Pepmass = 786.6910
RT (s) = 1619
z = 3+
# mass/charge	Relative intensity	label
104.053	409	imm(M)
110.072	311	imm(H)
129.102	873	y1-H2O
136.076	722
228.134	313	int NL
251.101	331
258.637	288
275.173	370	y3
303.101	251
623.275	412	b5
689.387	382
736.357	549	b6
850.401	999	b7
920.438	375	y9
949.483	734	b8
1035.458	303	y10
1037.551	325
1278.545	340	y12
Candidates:
1) HNLEEINVMNEDGTMNELAGK (0.90)
Modified residues: none; Chemical formula: C96H156N28O37S2; Monoisotopic mass: 2357.0628 Da; Bonds covered: 8 of 20; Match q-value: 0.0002; Protein match: Valine--tRNA ligase (valS, A0A4P9C404); Protein's organism: Eubacterium maltosivorans; Neutral mass: 2357.051 Da; Residues whose order the peaks leave open: H1-E5, N10-E11, G13-L18, A19-K21

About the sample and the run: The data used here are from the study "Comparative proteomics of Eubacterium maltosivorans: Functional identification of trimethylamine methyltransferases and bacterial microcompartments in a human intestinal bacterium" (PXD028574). The sample material stems from Eubacterium maltosivorans. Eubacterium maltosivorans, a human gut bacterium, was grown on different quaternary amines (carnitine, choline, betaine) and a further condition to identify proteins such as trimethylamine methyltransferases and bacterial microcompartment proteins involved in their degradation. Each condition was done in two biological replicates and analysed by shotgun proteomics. Recorded for this sample: material: cells; medium: basal medium with 2.5 g/L peptone and 2.5 g/L yeast extract; time: late exponential phase. The sample was digested using trypsin. Acquisition: HCD on Orbitrap Exploris 480.